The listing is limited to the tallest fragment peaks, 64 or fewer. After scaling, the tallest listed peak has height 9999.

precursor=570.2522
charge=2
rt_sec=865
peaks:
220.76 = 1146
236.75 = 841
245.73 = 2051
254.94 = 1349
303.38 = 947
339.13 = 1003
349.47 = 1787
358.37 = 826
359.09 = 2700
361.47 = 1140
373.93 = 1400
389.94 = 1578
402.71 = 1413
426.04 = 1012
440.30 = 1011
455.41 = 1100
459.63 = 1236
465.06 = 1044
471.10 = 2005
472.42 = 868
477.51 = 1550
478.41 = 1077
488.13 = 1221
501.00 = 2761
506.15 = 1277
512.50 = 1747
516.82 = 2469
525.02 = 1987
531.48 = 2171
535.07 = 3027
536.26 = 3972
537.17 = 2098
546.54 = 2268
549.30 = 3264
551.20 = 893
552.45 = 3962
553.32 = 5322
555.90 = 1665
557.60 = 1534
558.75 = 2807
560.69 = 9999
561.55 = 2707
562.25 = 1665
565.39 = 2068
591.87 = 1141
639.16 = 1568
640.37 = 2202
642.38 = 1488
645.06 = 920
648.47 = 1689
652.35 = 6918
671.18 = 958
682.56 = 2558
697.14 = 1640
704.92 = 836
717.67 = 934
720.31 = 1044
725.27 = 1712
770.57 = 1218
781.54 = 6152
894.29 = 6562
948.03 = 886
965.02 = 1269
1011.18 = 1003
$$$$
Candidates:
- MNLESSESSR [99%]
Theoretical neutral mass: 1138.4925 Da | Bonds covered: 4 of 9 | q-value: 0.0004 | Organism: Trichococcus patagoniensis | Measured neutral mass: 1138.490 Da | Order not shown by the fragments: M1-N2, S6-R10
Marked peaks:
m/z 565.39: y5
m/z 652.35: y6
m/z 781.54: y7
m/z 894.29: y8
m/z 359.09: b3
m/z 488.13: b4
m/z 471.10: b4-NH3

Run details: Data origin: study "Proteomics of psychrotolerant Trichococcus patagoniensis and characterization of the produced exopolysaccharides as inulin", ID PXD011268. Sample: Trichococcus patagoniensis. The sample: strain: DSM 18806T; material: cells; treatment: growth at 30 °C; extract: French press lysate, in-gel tryptic digest; fraction: gel slice c. Digestion enzyme: trypsin. The measurements used LTQ Orbitrap as the mass spectrometer and CID for fragmentation. Fragment masses are of low resolution, good to about 0.5 m/z.